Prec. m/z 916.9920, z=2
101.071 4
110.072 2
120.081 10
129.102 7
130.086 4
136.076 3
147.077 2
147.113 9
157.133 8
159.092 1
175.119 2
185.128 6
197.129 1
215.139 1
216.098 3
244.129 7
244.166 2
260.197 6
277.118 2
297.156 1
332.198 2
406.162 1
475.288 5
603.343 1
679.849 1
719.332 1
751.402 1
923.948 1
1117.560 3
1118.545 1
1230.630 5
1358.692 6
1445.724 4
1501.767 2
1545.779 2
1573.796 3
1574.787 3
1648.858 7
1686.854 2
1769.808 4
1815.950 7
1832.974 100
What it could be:
#1 AIFEEELRELQSQIK [0.99]
Calculated mass: 1831.9680 Da; Precursor mass error: +0.8 ppm; Explained intensity: 83%; Backbone bonds with an ion: 9 of 14; Source protein: Keratin 5 (krt5, F1QV31); Location: 292-306; Organism: Danio rerio
Ions assigned: 101.071 imm Q, 120.081 imm F, 129.102 y_1-H2O+, 130.086 y_1-NH3+, 147.113 y_1+, 157.133 a_2+, 185.128 b_2+, 260.197 y_2+, 332.198 b_3+, 406.162 int(FEE), 475.288 y_4+, 603.343 y_5+, 679.849 b_11++, 719.332 b_6+, 751.402 y_12++, 1117.560 b_9+, 1230.630 b_10+, 1358.692 b_11+, 1445.724 b_12+, 1501.767 y_12+, 1573.796 b_13+, 1574.787 b_13+ 13C, 1648.858 y_13+, 1686.854 b_14+, 1832.974 prec+

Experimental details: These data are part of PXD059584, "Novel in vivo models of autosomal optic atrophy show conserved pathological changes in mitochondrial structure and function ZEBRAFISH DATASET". Origin (species): Danio rerio. 25 larval heads lysed in LYSE buffer with beads and sonication; iST kit (PreOmics) digestion; C18 nano-LC (Ultimate 3000 RSLCnano) on Q Exactive, HCD; MaxQuant label-free quantification. The peptides come from proteins digested with trypsin. Run on Q Exactive. Note that fragments of known charge are reported as if singly charged.